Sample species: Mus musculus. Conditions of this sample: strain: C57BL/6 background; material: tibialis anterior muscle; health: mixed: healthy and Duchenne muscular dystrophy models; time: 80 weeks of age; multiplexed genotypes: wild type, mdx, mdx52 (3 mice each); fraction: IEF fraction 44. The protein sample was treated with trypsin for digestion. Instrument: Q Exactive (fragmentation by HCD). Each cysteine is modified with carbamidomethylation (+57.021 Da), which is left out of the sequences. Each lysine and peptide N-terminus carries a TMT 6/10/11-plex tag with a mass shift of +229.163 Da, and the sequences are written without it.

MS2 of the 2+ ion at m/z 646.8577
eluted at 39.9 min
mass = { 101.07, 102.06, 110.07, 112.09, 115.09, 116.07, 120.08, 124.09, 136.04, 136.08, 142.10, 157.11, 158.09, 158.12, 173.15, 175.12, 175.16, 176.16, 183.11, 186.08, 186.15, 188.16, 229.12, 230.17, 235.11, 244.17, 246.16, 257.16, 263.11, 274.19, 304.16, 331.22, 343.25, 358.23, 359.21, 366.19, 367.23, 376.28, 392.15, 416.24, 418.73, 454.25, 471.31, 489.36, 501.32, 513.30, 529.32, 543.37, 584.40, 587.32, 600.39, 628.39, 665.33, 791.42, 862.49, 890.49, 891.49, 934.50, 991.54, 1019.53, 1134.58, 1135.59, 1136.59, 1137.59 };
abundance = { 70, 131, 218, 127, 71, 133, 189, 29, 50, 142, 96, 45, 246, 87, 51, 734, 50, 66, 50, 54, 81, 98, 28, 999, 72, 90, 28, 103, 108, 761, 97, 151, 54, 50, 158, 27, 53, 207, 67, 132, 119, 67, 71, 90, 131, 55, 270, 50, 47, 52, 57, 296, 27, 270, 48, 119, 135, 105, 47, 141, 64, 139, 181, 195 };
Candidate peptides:
1. EGLVM[+31.9898]VEVR - 90%
Calculated monoisotopic mass: 1291.7009 Da
Mass error: -0.0 ppm
Matched intensity: 63%
Backbone bonds with an ion: 8 of 8
Protein: Staphylococcal nuclease domain-containing protein 1 (Snd1, Q78PY7)
Taxon: Mus musculus
Peak labels:
102.06: immonium E
112.09: immonium R-NH3
157.11: y1-H2O
158.09: y1-NH3
175.12: y1
229.12: internal-VE
230.17: tag ion
235.11: internal-VM[+31.9898]-CO
257.16: y2-NH3
263.11: internal-VM[+31.9898]
274.19: y2
331.22: a1
359.21: b1
392.15: internal-M[+31.9898]VE
416.24: b2
501.32: a3
529.32: b3
600.39: a4
628.39: b4
665.33: y5
791.42: b5
862.49: a6
890.49: b6
891.49: b6 isotope
934.50: y8
991.54: a7
1019.53: b7